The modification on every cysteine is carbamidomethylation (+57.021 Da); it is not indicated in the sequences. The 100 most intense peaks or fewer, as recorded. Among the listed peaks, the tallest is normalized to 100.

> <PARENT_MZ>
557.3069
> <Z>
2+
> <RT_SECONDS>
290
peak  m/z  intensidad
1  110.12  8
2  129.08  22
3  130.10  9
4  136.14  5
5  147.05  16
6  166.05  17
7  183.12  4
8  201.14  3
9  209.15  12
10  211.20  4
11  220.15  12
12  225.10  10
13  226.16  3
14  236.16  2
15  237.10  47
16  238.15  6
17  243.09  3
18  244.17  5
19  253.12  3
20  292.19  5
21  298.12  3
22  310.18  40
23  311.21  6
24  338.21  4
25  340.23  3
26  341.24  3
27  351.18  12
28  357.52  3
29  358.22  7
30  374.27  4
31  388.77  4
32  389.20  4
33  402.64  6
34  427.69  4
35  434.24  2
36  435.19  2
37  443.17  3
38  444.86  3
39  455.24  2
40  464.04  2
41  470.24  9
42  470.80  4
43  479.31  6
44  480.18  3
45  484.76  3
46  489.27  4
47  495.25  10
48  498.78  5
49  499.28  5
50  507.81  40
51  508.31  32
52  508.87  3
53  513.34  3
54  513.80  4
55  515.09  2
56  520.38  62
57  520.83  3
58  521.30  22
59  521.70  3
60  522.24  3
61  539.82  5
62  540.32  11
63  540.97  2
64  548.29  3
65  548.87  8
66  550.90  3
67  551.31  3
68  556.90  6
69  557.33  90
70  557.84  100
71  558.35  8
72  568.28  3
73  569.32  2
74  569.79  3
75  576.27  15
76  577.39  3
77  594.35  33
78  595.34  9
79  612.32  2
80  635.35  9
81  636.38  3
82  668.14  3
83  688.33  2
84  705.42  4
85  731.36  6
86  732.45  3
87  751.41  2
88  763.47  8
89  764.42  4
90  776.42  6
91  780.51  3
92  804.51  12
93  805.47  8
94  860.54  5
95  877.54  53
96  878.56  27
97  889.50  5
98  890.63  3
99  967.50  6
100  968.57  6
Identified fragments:
mz,ion
147.05,y1
310.18,y2
520.38,y4
635.35,y5
763.47,y6
877.54,y7
507.81,y8^2
237.10,b2
351.18,b3
479.31,b4
594.35,b5
804.51,b7
967.50,b8
129.08,y1-H2O
292.19,y2-H2O
576.27,b5-H2O
209.15,a2
776.42,a7
110.12,imm. H
136.14,imm. Y
480.18,b4+i
595.34,b5+i
636.38,y5+i
764.42,y6+i
878.56,y7+i
Proposed peptides:
1. VHNKDPIYK [99%]
Monoisotopic mass: 1112.5978 Da; Precursor error: +1.3 ppm; Intensity explained: 45%; Cleavages seen: 7 of 8; Protein: Inositol-phosphate phosphatase (Nmar_0268, A9A336); Species: Nitrosopumilus maritimus; Neutral mass: 1112.599 Da; Stretches of unproven order: P6-I7

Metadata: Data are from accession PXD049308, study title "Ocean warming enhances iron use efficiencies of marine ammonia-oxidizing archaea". The sample was prepared from Nitrosopumilus maritimus SCM1. Sample details: strain: SCM1; material: whole cells; medium: trace metal clean medium with 1 mM ammonia. Proteins were subjected to digestion with trypsin. Measured on Orbitrap Fusion. MS2 resolution: low (0.5 m/z tolerance).